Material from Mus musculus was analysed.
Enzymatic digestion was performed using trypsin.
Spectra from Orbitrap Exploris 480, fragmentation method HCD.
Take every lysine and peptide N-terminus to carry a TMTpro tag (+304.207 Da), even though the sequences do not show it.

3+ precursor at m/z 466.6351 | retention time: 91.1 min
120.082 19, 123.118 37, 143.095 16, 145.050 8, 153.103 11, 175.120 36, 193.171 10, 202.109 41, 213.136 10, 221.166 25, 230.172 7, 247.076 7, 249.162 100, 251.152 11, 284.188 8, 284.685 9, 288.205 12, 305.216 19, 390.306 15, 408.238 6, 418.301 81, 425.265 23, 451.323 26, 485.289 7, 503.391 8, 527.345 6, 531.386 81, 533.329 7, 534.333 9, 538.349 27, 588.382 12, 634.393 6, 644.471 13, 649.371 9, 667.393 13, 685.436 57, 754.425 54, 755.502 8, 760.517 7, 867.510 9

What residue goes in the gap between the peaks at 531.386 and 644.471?
The step is 113.085; leucine or isoleucine (L/I) has residue mass 113.084 and matches it.

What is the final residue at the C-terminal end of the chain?
Arginine, i.e. R.

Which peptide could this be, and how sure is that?
LLISELHLR
Confidence: confident, 99%

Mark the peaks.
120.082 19 [unassigned], 123.118 37 [unassigned], 143.095 16 [unassigned], 145.050 8 [unassigned], 153.103 11 [unassigned], 175.120 36 [y1], 193.171 10 [unassigned], 202.109 41 [unassigned], 213.136 10 [y3^2], 221.166 25 [unassigned], 230.172 7 [unassigned], 247.076 7 [unassigned], 249.162 100 [unassigned], 251.152 11 [internal-LH], 284.188 8 [unassigned], 284.685 9 [unassigned], 288.205 12 [y2], 305.216 19 [whole tag], 390.306 15 [a1], 408.238 6 [y3-NH3], 418.301 81 [b1], 425.265 23 [y3], 451.323 26 [unassigned], 485.289 7 [unassigned], 503.391 8 [a2], 527.345 6 [unassigned], 531.386 81 [b2], 533.329 7 [unassigned], 534.333 9 [unassigned], 538.349 27 [y4], 588.382 12 [unassigned], 634.393 6 [unassigned], 644.471 13 [b3], 649.371 9 [unassigned], 667.393 13 [y5], 685.436 57 [unassigned], 754.425 54 [y6], 755.502 8 [unassigned], 760.517 7 [unassigned], 867.510 9 [y7]

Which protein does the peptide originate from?
Membrane-associated phosphatidylinositol transfer protein 2 (Pitpnm2, Q6ZPQ6), residues 1181 to 1189.

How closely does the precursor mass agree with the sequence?
By calculation the m/z is 466.6315, which means an error of +7.7 ppm.

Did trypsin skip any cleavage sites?
Zero missed sites.